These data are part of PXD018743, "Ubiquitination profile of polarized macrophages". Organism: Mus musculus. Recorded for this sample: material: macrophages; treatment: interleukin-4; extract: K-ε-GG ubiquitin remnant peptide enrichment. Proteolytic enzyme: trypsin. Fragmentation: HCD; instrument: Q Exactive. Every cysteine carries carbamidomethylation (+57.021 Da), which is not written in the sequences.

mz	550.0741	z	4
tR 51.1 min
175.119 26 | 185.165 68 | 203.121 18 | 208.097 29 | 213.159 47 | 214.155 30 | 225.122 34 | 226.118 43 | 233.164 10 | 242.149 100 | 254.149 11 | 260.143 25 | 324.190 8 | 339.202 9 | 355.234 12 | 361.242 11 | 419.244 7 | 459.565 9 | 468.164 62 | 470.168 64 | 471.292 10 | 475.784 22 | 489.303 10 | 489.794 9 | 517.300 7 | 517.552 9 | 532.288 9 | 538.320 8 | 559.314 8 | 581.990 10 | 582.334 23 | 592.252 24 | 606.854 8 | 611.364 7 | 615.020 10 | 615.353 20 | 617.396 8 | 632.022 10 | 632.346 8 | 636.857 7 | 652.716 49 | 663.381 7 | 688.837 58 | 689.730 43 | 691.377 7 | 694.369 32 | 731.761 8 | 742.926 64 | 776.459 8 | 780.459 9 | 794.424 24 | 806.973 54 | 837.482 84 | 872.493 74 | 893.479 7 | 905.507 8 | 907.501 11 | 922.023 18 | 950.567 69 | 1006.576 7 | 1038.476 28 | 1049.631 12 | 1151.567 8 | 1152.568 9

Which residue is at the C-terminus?
K, that is, lysine.

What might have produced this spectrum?
LQLVMKSGKYVLGYKQTLK 99%

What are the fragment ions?
185.165 is int LV-CO, 213.159 is int LV, 214.155 is a2, 225.122 is b2-NH3, 242.149 is b2, 260.143 is int MK, 355.234 is b3, 361.242 is y3, 419.244 is y7^2, 471.292 is y4-H2O, 475.784 is y8^2, 489.303 is y4, 538.320 is y14^3, 606.854 is y10^2, 615.020 is y16^3, 615.353 is b11-H2O^2, 617.396 is y5, 652.716 is y17^3, 742.926 is y13^2, 780.459 is y6, 806.973 is y14^2, 837.482 is y7, 872.493 is y15^2, 922.023 is y16^2, 950.567 is y8, 1049.631 is y9

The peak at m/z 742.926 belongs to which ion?
m/z 742.926 = y13^2; the last 13 residues (SGKYVLGYKQTLK), charge 2+.

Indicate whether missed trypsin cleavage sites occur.
After K6, K9 and K15; 3 in total.